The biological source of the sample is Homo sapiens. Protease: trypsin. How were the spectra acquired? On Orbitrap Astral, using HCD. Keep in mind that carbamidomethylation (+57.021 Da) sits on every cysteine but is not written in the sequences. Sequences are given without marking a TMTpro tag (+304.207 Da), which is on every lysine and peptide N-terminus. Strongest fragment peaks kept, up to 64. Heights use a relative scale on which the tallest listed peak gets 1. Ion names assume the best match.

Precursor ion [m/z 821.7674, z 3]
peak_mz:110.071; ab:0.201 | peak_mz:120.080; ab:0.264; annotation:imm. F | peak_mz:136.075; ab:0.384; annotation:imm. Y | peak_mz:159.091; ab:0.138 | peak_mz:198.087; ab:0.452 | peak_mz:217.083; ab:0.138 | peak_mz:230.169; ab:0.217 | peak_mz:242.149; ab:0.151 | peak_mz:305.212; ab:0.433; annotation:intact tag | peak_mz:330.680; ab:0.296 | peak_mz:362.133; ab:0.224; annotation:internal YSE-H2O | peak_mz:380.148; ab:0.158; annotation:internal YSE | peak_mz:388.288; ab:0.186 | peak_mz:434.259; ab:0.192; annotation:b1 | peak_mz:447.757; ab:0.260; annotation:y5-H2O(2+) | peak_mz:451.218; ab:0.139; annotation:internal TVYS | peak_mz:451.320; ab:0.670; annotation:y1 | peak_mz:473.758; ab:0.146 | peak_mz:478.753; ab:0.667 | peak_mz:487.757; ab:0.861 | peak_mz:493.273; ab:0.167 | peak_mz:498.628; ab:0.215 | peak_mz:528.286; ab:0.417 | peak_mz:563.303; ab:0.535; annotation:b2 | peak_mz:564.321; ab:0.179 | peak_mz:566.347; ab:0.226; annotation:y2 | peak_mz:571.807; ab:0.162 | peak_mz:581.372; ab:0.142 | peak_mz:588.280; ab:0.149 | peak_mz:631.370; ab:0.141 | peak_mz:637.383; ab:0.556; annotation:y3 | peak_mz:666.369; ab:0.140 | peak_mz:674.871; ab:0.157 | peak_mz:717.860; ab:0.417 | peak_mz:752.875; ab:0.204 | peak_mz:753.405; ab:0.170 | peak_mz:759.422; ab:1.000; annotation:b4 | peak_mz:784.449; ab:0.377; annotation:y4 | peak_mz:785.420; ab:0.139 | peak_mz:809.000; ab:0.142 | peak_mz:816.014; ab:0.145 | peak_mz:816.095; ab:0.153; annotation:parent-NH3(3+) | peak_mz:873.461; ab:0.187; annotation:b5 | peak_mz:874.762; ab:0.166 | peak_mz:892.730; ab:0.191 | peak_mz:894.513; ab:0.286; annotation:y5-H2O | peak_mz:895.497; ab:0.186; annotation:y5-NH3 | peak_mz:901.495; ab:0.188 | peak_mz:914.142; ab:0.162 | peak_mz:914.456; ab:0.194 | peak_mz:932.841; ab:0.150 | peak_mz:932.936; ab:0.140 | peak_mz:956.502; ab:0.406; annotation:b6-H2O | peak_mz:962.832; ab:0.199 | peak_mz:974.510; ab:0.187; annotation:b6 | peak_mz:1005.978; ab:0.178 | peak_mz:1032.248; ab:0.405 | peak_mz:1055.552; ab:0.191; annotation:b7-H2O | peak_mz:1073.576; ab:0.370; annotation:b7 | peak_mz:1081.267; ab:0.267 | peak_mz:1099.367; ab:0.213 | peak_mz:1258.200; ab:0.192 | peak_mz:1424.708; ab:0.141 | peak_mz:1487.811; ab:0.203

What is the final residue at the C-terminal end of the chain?
K, lysine.

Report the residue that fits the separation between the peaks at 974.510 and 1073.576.
Difference 99.066, in line with valine (V) (residue mass 99.068).

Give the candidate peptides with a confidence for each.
{"EEPVNTVYSEVQFADK": "99%"}

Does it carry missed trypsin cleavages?
No site was missed.